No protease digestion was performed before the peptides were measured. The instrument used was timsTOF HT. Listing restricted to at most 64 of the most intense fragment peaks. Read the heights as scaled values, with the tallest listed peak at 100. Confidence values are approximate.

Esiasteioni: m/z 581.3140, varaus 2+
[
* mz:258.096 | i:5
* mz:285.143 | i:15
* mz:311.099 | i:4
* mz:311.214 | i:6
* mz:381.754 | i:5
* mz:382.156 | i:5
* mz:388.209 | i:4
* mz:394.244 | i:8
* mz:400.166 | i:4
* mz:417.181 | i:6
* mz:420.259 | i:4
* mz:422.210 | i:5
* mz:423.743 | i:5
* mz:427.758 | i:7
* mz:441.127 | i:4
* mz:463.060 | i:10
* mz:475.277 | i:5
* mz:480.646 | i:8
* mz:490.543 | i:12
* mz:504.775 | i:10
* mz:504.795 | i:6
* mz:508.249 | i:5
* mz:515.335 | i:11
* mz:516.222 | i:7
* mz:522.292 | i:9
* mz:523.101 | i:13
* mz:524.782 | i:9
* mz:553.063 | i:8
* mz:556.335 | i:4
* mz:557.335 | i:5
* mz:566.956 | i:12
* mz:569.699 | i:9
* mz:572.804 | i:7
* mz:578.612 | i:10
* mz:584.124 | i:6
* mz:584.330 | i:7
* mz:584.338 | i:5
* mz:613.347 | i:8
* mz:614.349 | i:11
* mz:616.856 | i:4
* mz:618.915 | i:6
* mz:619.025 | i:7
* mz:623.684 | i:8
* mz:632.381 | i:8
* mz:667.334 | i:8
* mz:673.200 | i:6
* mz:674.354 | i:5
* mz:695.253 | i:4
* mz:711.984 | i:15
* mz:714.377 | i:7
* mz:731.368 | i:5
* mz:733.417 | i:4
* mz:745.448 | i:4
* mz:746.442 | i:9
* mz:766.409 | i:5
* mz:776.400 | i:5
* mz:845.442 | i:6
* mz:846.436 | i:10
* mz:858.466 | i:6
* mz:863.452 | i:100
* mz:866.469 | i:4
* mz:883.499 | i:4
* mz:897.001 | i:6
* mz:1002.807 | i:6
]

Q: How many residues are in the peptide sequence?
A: 10 amino acid residues.

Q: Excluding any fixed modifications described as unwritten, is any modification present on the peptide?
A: Yes, acetylation on the N-terminus.

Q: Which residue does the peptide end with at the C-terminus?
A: That is asparagine (N).

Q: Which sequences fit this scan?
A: [Acetyl]-AGKPVLHHFN
Confidence: firm

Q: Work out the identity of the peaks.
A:
y7: 863.452
y7-NH3: 846.436
y9++: 524.782
y5: 667.334
internal PVLHH: 584.330
precursor-NH3++: 572.804
y3: 417.181
y6: 766.409
b7: 745.448
y3-NH3: 400.166
internal LHH: 388.209

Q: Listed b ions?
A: b7.

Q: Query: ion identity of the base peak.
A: The annotation at m/z 863.452 is y7, which stands for the last 7 residues (PVLHHFN), charge 1+.